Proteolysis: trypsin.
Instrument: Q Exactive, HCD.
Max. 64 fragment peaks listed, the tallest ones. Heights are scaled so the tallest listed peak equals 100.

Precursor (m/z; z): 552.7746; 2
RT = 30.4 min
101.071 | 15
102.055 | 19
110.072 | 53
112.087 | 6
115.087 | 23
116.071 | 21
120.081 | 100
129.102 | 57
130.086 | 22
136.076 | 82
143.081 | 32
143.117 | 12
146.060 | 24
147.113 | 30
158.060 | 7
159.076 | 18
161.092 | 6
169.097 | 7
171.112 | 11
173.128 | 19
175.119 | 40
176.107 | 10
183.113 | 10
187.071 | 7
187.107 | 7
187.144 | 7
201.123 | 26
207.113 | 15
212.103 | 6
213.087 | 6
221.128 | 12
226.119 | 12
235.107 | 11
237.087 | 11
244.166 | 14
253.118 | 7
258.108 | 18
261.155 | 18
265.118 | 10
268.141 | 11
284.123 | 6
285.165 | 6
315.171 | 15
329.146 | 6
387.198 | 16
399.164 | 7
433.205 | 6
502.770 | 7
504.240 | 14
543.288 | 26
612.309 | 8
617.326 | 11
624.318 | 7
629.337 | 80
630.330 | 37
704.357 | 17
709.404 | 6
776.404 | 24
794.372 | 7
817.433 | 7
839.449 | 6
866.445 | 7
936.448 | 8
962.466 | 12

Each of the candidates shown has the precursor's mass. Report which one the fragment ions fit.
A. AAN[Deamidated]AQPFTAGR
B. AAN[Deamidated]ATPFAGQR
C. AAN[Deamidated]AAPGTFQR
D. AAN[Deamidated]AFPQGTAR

Pick D, AAN[Deamidated]AFPQGTAR. Counting the matched b and y ions gives 6 for A, 6 for B, 6 for C and 8 for D.

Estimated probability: 99%
Peak labels:
* 101.071 = imm Q
* 112.087 = imm R-NH3
* 115.087 = a2
* 120.081 = imm F
* 143.081 = b2
* 175.119 = y1
* 258.108 = b3
* 315.171 = y6++
* 329.146 = b4
* 387.198 = y4-NH3
* 612.309 = y6-NH3
* 629.337 = y6
* 776.404 = y7
* 962.466 = y9